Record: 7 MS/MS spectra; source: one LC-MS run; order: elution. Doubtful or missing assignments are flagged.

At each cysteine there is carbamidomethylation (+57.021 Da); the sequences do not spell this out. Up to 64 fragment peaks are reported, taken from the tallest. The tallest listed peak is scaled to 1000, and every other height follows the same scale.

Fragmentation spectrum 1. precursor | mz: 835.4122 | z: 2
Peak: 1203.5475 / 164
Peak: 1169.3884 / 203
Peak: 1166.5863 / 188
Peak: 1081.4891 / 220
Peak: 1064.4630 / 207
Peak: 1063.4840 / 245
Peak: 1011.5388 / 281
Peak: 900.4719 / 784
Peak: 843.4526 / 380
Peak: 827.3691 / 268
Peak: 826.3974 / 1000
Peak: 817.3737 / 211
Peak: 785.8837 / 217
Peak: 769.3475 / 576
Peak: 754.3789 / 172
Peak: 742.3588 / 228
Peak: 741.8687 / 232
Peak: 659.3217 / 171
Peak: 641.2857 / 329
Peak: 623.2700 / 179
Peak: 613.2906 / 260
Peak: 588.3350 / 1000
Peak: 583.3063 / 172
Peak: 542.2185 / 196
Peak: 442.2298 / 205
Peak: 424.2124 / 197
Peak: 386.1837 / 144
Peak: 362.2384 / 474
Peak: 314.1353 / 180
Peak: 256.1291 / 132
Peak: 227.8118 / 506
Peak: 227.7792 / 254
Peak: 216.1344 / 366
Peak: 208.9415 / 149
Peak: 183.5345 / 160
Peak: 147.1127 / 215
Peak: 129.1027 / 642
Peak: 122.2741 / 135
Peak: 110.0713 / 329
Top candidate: VSSETHQGPGTPESKK via the M+1 peak
P(correct): 99%
Lower-ranked matches: nothing close
Modified residues: none
Formula: C69H113N21O27
Cleavages seen: 8 of 15
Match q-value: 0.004
Protein: Nuclear mitotic apparatus protein 1 (Numa1, E9Q7G0)
Species: Mus musculus
Order not shown by the fragments: V1-S2, S3-T5, P9-T11, P12-E13, S14-K15
What each peak is:
588.34 y5
826.40 p-NH3++
900.47 y9
129.10 y1-H2O
769.35 b7
362.24 y3
843.45 y8
216.13 internal-SK
110.07 H immonium
641.29 b6
613.29 a6
1063.48 b11-H2O
741.87 y14++
1081.49 b11
147.11 y1
1064.46 b11-NH3
442.23 y9-NH3++
314.14 internal-PES
623.27 b6-H2O
583.31 y11++
256.13 b3-H2O

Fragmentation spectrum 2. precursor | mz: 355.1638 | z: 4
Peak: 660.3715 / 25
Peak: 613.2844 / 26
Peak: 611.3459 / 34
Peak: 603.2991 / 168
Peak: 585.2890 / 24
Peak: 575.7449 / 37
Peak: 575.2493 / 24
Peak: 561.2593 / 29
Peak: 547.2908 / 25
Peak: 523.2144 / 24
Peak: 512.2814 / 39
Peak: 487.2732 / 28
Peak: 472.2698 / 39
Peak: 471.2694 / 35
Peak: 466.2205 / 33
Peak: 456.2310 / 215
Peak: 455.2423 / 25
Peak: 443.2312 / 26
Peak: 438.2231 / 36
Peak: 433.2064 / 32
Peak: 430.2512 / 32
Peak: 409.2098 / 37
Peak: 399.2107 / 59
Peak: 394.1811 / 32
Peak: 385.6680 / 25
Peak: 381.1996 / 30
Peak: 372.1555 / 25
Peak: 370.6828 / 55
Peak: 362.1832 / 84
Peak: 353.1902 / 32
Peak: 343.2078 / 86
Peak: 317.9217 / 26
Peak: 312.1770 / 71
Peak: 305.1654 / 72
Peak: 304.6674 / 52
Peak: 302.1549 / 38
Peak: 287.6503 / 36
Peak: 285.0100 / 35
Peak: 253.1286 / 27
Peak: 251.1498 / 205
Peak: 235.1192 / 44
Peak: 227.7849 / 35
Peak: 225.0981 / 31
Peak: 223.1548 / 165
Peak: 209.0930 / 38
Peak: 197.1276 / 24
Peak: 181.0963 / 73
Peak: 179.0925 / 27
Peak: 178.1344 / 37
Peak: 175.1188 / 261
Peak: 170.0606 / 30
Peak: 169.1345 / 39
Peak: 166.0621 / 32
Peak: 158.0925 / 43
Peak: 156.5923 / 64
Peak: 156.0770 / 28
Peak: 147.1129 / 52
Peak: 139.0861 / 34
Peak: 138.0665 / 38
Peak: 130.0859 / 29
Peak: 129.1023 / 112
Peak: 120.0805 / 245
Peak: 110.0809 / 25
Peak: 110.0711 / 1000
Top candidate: HLENN(-17.03)SHFGSHR
P(correct): 35%
Lower-ranked matches: HLEN(-17.03)NSHFGSHR (35%)
Too few site-determining ions to place the modification firmly.
What each peak is (best match):
110.07 H immonium
175.12 y1
120.08 F immonium
456.23 y4
251.15 b2
603.30 y5
223.15 a2
362.18 b3-H2O
312.18 y2
156.59 y2++
399.21 y3
370.68 y6++
158.09 y1-NH3
302.15 y5++
438.22 y4-H2O
225.10 internal-SH
381.20 y3-H2O
575.25 y10-H2O++
585.29 y5-H2O

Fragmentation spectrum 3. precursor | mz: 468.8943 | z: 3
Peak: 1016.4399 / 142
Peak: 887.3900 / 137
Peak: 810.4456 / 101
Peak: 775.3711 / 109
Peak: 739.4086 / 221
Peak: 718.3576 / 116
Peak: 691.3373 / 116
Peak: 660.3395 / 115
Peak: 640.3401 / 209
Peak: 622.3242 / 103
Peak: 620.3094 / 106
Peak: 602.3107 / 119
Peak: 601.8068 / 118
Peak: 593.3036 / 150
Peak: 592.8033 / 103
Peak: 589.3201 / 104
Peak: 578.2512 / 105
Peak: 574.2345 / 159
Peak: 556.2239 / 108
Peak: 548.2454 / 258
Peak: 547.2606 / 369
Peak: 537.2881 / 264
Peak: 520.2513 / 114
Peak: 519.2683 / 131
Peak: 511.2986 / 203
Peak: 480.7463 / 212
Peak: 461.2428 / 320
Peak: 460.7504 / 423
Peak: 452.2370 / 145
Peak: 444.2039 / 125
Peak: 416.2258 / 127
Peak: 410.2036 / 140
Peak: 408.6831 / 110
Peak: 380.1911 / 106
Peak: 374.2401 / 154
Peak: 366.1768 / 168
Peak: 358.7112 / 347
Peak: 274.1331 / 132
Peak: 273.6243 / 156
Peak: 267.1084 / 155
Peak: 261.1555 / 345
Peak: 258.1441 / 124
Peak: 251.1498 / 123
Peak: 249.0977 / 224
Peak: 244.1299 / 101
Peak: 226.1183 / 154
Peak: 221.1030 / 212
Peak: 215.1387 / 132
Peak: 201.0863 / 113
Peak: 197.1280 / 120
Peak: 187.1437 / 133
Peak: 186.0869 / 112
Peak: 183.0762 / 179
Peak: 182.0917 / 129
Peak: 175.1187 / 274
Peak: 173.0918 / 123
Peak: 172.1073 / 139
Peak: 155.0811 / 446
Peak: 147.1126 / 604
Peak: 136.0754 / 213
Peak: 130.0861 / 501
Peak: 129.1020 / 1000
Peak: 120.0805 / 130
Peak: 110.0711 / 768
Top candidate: EHTS(-18.01)HLEAELEK
P(correct): 55%
Lower-ranked matches: EHT(-18.01)SHLEAELEK (30%)
Too few site-determining ions to place the modification firmly.
Protein: Ribosome-binding protein 1 (Rrbp1, Q99PL5)
Species: Mus musculus
What each peak is (best match):
129.10 y1-H2O
110.07 H immonium
147.11 y1
130.09 y1-NH3
249.10 b2-H2O
574.23 b5
267.11 b2
1016.44 b9
887.39 b8
519.27 y9++
416.23 y7++
444.20 b8++
258.14 y2-H2O
718.36 y6
408.68 b7++
556.22 b5-H2O
380.19 internal-HLE
589.32 y5

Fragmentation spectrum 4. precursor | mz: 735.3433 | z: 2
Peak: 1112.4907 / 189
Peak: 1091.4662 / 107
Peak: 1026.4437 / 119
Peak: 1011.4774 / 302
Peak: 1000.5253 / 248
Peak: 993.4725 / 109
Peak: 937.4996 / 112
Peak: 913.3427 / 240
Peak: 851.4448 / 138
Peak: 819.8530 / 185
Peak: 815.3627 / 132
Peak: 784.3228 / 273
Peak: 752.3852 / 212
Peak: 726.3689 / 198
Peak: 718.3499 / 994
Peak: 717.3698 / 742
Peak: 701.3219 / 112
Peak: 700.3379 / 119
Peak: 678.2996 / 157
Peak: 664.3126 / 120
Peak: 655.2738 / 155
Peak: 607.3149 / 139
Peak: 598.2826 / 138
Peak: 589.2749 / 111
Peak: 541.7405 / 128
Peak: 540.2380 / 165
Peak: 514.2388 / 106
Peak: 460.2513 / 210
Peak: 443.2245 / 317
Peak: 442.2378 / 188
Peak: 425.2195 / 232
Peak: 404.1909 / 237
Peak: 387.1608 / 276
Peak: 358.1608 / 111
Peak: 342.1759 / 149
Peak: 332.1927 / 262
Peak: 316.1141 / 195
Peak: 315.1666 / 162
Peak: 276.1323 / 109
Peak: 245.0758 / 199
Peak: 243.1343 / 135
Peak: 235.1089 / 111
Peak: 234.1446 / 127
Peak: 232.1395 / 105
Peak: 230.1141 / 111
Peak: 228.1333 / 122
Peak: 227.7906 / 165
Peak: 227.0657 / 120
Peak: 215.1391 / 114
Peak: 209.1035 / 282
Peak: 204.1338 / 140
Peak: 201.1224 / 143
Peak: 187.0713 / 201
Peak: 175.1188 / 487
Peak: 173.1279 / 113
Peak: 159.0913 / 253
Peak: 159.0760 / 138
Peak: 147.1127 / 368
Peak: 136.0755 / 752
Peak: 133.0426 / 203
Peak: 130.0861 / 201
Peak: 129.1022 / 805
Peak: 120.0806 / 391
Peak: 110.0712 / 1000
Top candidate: GEDGVCVTEEVFK via the M+1 peak
P(correct): 75%
Lower-ranked matches: nothing close
What each peak is:
129.10 y1-H2O
120.08 F immonium
147.11 y1
1011.48 y8
752.39 y6
133.04 C(cam) immonium
187.07 b2
130.09 y1-NH3
159.08 a2
851.44 y7
993.47 y8-H2O

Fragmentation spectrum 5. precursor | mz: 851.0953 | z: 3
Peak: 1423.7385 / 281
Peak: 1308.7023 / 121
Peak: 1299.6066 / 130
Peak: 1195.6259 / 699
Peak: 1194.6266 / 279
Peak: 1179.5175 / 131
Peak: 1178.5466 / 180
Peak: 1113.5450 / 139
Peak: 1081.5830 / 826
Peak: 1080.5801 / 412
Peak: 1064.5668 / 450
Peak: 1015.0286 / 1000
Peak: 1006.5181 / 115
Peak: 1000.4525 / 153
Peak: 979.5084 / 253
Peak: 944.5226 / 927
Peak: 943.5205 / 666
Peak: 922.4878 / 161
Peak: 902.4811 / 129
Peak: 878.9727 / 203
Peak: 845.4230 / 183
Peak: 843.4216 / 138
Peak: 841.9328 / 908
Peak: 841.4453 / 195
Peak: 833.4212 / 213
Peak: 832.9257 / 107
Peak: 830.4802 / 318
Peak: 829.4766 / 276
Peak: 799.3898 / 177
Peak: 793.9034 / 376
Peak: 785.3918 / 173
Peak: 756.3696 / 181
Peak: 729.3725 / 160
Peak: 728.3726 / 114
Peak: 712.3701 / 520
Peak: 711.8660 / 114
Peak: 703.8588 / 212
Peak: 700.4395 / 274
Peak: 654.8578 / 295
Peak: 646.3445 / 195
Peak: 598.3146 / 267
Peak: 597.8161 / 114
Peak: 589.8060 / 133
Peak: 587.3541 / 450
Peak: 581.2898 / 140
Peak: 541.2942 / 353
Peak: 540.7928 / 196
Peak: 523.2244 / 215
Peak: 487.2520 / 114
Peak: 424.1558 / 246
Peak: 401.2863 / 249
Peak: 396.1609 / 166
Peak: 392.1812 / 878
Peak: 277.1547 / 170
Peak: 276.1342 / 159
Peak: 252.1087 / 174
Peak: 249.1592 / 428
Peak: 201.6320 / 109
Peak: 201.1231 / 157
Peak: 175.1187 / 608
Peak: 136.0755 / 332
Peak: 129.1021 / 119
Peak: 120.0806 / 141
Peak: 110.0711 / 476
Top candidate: N(+0.98)GNHVANSPVSIMVVQSEIGDARR
P(correct): 60%
Lower-ranked matches: NGN(+0.98)HVANSPVSIMVVQSEIGDARR (25%)
Too few site-determining ions to place the modification firmly.
Protein: Filamin-B (Flnb, Q80X90)
Species: Mus musculus
What each peak is (best match):
1015.03 y19++
175.12 y1
110.07 H immonium
1064.57 y20++
979.51 y18++
424.16 b4
523.22 b5
878.97 y16++
845.42 p-NH3+++
396.16 a4
922.49 y17++
1006.52 y19-NH3++
201.63 y3++

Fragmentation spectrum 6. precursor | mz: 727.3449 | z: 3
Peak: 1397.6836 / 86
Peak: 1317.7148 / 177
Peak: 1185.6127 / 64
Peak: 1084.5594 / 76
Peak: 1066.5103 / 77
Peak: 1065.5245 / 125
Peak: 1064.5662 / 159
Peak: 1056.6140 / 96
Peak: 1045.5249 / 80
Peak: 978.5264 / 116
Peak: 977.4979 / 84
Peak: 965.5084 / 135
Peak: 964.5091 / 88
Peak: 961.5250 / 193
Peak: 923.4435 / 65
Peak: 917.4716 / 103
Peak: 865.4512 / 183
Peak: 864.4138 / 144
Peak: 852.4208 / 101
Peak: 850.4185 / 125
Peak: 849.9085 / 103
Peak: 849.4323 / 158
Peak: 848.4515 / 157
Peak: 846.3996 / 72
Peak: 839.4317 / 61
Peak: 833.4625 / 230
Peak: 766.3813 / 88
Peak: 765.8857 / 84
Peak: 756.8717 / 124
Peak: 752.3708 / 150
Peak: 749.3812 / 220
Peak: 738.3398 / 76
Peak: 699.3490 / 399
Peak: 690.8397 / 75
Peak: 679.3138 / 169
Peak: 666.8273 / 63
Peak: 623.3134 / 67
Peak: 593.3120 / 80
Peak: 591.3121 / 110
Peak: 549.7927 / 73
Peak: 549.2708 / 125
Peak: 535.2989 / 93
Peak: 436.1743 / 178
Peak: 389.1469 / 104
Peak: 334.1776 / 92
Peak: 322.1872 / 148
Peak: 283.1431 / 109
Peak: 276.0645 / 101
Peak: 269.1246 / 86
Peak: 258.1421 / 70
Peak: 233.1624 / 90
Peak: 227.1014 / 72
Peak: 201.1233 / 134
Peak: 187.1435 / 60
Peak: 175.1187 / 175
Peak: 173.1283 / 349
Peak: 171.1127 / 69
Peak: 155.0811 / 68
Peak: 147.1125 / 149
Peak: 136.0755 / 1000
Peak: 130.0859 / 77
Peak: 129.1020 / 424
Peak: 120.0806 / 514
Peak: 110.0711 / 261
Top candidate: LGYFSVDPDSHQGQIVFNR via the M+1 peak
P(correct): 55%
Lower-ranked matches: nothing close
What each peak is:
136.08 Y immonium
120.08 F immonium
699.35 y12++
110.07 H immonium
833.46 y7
961.53 y8
175.12 y1
756.87 y13++
849.91 y15++
535.30 y4
334.18 b3
1397.68 y12
593.31 y10++
690.84 y12-NH3++
549.79 y9++
171.11 b2
923.44 y16++
1185.61 y10

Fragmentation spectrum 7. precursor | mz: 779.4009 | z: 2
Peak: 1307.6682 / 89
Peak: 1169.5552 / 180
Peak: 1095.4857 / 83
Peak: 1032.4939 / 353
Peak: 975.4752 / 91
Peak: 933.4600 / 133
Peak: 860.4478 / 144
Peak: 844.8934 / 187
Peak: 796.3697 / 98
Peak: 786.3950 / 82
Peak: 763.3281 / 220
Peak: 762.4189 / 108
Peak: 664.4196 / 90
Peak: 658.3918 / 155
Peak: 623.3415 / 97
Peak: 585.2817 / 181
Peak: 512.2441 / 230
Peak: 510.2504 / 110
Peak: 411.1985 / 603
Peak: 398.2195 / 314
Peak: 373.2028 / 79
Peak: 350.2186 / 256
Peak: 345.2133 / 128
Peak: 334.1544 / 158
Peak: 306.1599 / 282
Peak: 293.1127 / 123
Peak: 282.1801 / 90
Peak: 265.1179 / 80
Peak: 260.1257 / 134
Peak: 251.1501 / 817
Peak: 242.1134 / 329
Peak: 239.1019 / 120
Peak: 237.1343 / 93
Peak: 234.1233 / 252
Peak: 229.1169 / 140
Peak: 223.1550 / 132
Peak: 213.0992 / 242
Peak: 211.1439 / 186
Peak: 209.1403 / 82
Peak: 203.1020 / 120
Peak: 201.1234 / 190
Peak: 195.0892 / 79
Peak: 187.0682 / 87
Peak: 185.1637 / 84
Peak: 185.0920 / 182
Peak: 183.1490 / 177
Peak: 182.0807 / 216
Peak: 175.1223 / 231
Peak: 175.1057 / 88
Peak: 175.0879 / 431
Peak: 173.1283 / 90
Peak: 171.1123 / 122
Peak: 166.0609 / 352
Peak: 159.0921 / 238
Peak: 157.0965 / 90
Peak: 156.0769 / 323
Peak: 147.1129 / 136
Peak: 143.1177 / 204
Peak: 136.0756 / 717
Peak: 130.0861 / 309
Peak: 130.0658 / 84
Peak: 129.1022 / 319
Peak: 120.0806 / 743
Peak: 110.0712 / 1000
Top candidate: IHVCLYFITPTGH
P(correct): 99%
Lower-ranked matches: nothing close
Modified residues: only the fixed ones
Formula: C73H108N18O18S
Cleavages seen: 10 of 12
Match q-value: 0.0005
Order not shown by the fragments: I1-H2, P10-T11
What each peak is:
110.07 H immonium
251.15 b2
120.08 F immonium
136.08 Y immonium
411.20 y4
156.08 y1
350.22 b3
213.10 y2
512.24 y5
933.46 b7
223.16 a2
510.25 b4
623.34 b5
237.13 internal-HV
786.40 b6
209.14 internal-HV-CO
195.09 y2-H2O

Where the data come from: organism=Mus musculus. The study asks how changes in global protein synthesis rates alter protein degradation and dilution rates in mammalian cells. It combines live-cell imaging and modelling with label-free proteomics of mouse fibroblasts (NIH/3T3) and mouse embryonic stem cells (CGR8) treated with cycloheximide or DMSO vehicle. Digestion: trypsin. MS2 spectra: HCD, acquired on Orbitrap Exploris 480.